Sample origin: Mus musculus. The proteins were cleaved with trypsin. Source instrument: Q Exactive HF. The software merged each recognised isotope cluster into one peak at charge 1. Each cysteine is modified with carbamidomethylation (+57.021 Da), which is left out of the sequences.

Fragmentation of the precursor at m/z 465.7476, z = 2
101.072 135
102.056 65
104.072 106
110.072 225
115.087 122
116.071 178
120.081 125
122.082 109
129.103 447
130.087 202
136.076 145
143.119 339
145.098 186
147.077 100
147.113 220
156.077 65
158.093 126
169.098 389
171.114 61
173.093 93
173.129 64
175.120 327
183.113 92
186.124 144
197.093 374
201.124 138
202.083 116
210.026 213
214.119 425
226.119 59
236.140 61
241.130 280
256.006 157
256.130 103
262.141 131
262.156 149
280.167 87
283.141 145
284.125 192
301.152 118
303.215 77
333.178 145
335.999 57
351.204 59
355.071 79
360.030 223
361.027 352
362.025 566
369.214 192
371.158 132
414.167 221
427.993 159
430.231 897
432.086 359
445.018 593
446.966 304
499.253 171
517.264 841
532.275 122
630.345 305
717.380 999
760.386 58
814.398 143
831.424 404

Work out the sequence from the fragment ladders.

Precursor m/z 465.7476, charge 2+, neutral mass 929.481 Da.

From the C-terminus, the y series, with water plus one proton (19.018) as its origin:
y1 147.113: +128.095 = K
y2 262.141: +115.028 = D
y3 333.178: +71.037 = A
y4 430.231: +97.053 = P
y5 517.264: +87.033 = S
y6 630.345: +113.081 = L/I
y7 717.380: +87.035 = S
y8 831.424: +114.044 = N
Delta (MH+ - last y): 99.06 = V

b series (read from the N-terminus; start 1.007, a proton):
b2 214.119: +213.112 = a gap (could be G + R, or N + V, in either order)
b3 301.152: +87.033 = S

Peptide matched to the spectrum: VNSLSPADK, computed mass 929.482 Da. These steps cannot tell L from I.

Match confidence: 0.99
Assignments:
mz,ion
717.380,y7
430.231,y4
517.264,y5
129.103,y1-H2O
214.119,b2
831.424,y8
169.098,int PA
197.093,b2-NH3
630.345,y6
147.113,y1
130.087,y1-NH3
369.214,int LSPA
284.125,b3-NH3
499.253,y5-H2O
333.178,y3
283.141,b3-H2O
186.124,a2
814.398,y8-NH3
201.124,int SL
371.158,int SPAD
262.141,y2
301.152,b3
202.083,int NS
256.130,int SPA
183.113,int SL-H2O
173.129,int SL-CO